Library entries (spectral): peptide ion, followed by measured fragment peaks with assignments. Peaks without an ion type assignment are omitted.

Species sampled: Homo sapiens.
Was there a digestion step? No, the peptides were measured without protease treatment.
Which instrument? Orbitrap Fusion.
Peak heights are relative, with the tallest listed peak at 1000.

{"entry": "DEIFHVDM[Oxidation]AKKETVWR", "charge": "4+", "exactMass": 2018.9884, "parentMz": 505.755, "mz": [102.054,110.071,120.081,175.119,217.082,245.076,257.139,285.134,361.198,460.266,473.778,561.313,582.812,680.856,689.861,690.358,818.451,1279.642,1314.716,1451.772,1515.771,1598.838,1662.835,1711.928,1775.923], "intensity": [21,125,51,76,277,154,22,80,85,30,21,106,32,27,227,389,196,141,247,455,1000,154,482,67,354], "ion": ["immonium E","immonium H","immonium F","y1","a2","b2","int. FH-CO","int. FH","y2","y3","y7^2","y4","y9^2","y11-H2O^2","y11^2","y5","y6","y10","y11-CH4SO","y12-CH4SO","y12","y13-CH4SO","y13","y14-CH4SO","y14"]}
Reliability: 0.99